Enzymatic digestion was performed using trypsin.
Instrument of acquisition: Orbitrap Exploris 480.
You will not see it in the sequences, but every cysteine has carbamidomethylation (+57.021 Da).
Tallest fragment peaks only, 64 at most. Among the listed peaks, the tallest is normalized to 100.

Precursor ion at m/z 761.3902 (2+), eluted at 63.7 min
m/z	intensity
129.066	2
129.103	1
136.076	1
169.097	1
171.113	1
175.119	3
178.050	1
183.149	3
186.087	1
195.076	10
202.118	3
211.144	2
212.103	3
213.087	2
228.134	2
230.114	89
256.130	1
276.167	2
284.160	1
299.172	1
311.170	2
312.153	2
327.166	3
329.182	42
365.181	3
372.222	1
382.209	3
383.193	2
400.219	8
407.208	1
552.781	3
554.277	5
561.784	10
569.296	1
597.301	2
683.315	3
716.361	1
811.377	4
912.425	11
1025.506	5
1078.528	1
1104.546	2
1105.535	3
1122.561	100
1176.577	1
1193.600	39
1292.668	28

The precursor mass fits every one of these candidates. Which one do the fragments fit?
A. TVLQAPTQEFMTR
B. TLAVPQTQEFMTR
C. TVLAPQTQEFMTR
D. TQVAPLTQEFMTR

Candidate D, TQVAPLTQEFMTR. Matched b and y ions by option: 7 for A, 7 for B, 7 for C and 16 for D.

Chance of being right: 0.99
Assignments:
  169.10 AP internal
  171.11 VA internal
  175.12 y1
  183.15 PL-28 internal
  202.12 a2
  211.14 PL internal
  212.10 b2-18
  213.09 b2-17
  228.13 QV internal
  230.11 b2
  276.17 y2
  299.17 QVA internal
  311.17 b3-18
  312.15 b3-17
  329.18 b3
  372.22 a4
  382.21 b4-18
  383.19 b4-17
  400.22 b4
  407.21 y3
  552.78 y9-18^2
  554.28 y4
  561.78 y9^2
  569.30 PLTQE internal
  597.30 y10^2
  683.32 y5
  716.36 PLTQEF internal
  811.38 y6
  912.43 y7
  1025.51 y8
  1104.55 y9-18
  1105.54 y9-17
  1122.56 y9
  1176.58 y10-17
  1193.60 y10
  1292.67 y11